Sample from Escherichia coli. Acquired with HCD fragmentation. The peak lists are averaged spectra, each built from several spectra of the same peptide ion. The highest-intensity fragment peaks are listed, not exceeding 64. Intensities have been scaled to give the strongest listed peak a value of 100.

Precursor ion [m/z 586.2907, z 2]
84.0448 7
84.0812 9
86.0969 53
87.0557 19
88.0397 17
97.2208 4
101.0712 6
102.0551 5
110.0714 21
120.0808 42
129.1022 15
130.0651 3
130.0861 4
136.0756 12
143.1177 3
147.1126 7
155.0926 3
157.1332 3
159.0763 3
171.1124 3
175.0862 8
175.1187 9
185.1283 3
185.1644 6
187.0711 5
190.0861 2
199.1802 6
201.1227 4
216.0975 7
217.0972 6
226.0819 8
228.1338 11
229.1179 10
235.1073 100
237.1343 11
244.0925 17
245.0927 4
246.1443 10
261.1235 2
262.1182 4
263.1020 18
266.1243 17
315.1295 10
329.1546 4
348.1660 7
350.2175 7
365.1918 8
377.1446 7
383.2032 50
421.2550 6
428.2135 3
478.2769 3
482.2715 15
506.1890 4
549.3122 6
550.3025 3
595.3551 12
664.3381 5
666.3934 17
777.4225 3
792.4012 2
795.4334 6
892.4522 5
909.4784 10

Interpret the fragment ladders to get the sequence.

Taking the precursor at m/z 586.2907 with its charge of 2+, we get a neutral mass of 1170.567 Da.

Starting from water plus a proton (19.018), the y series reads from the C-terminus:
y2 246.1443: +227.1265 = a gap that fits A + R, or L/I + N, or Q + V (order open)
y3 383.2032: +137.0589 = H
y4 482.2715: +99.0683 = V
y5 595.3551: +113.0836 = L/I
y6 666.3934: +71.0383 = A
y7 795.4334: +129.0400 = E
y8 909.4784: +114.0450 = N
Intact peptide (MH+) less the final y ion: 262.10 = a gap that fits D + F, or M + M (order open)

From a start of one proton (1.007), the b ions read from the N-terminal end:
b2 263.1020: +262.0947 = a gap that fits D + F, or M + M (order open)
b3 377.1446: +114.0426 = N
b4 506.1890: +129.0444 = E

From these steps alone: <gap 262.0947>NEALVH<gap 227.1265>. Mass does not tell L from I, so L stands for either.

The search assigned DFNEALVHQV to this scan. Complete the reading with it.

DF weighs 262.095, for the gap of 262.0947.
QV weighs 227.127, for the gap of 227.1265.
Peptide mass: 1170.567 Da (calculated).

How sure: 0.99
Fragment ions: 235.1073 a2 | 86.0969 imm(L/I) | 383.2032 y3 | 120.0808 imm(F) | 110.0714 imm(H) | 87.0557 imm(N) | 263.1020 b2 | 88.0397 a1 | 244.0925 NE internal | 266.1243 HQ internal | 666.3934 y6 | 482.2715 y4 | 595.3551 y5 | 228.1338 y2-H2O | 237.1343 VH internal | 909.4784 y8 | 246.1443 y2 | 315.1295 NEA internal | 229.1179 y2-NH3 | 365.1918 y3-H2O | 226.0819 NE-H2O internal | 350.2175 LVH internal | 377.1446 b3 | 216.0975 NE-CO internal | 84.0448 imm(E-H2O) | 795.4334 y7 | 101.0712 imm(Q) | 421.2550 ALVH internal | 102.0551 imm(E) | 892.4522 y8-NH3 | 506.1890 b4 | 262.1182 FN internal | 245.0927 b2-H2O | 185.1283 AL internal | 428.2135 NEAL internal | 478.2769 LVHQ internal | 157.1332 AL-CO internal | 777.4225 y7-H2O